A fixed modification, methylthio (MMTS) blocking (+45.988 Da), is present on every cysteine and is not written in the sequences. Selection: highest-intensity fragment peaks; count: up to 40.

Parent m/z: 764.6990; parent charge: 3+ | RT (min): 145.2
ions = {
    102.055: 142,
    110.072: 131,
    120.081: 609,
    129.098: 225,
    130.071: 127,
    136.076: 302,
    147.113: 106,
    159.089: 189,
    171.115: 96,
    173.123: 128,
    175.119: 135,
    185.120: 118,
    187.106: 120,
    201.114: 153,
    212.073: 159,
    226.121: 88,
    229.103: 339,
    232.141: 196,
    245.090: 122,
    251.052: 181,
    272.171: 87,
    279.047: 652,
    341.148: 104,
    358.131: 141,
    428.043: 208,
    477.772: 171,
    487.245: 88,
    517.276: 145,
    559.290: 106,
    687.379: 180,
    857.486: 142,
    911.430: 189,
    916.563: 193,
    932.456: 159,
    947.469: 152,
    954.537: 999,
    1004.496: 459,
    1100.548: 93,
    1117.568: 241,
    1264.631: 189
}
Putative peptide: NNEIDELEAFLGGGGASMSKPR
Probability: 0.90
Mods: none; Molecular formula: C96H154N28O35S; Calculated monoisotopic mass: 2291.0852 Da; Share of listed intensity explained: 30%; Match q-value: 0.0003; Protein: Rab-like protein 6 (RABL6, A0A8V1AKH3); Protein positions: 743-764
Ion assignments:
- 175.12: y1 +R
- 272.17: y2 +P
- 947.47: y10
- 1004.50: y11 +G
- 1117.57: y12 +L
- 559.29: y12²⁺
- 1264.63: y13 +F
- 911.43: y18²⁺
- 358.13: b3 +NNE
- 1100.55: y12-NH3
- 102.06: immonium E
- 120.08: immonium F

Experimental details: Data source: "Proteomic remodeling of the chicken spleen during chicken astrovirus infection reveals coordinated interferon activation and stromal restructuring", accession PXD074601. The material is from Gallus gallus. Sample details: strain: specific-pathogen-free White Leghorn; material: spleen; time: 4 days post-infection. Protein cleavage by trypsin. The instrument was Q Exactive.